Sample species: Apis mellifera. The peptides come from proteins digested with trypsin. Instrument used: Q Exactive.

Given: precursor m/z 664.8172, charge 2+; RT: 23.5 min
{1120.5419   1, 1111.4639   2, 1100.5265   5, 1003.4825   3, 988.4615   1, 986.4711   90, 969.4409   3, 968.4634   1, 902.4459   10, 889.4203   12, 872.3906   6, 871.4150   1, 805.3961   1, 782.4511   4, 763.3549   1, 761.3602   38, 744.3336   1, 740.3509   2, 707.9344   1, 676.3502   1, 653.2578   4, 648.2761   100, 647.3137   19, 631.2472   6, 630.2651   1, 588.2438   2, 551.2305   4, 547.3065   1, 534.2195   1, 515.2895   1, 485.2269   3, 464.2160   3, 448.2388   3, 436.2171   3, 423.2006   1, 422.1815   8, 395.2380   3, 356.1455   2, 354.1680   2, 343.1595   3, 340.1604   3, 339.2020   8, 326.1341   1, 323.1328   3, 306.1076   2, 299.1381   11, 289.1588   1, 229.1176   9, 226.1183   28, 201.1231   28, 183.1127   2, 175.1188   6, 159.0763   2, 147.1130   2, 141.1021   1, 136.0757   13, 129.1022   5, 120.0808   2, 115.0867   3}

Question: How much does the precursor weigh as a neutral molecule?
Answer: In daltons, 1327.620, from (m/z − 1.00728) × 2.

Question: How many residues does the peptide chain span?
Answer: Length: 11 residues.

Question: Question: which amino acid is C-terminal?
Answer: R, arginine.

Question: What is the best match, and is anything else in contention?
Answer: DLNPQLPESC[Carbamidomethyl]R
Chance of being right: 0.99

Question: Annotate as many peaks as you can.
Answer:
175.1188  y1
201.1231  a2
226.1183  PQ internal
229.1176  b2
326.1341  b3-NH3
339.2020  PQL internal
340.1604  NPQ internal
343.1595  b3
422.1815  y3
485.2269  y8-NH3^2
630.2651  y5-H2O
631.2472  y5-NH3
648.2761  y5
744.3336  y6-NH3
761.3602  y6
871.4150  y7-H2O
872.3906  y7-NH3
889.4203  y7
968.4634  y8-H2O
969.4409  y8-NH3
986.4711  y8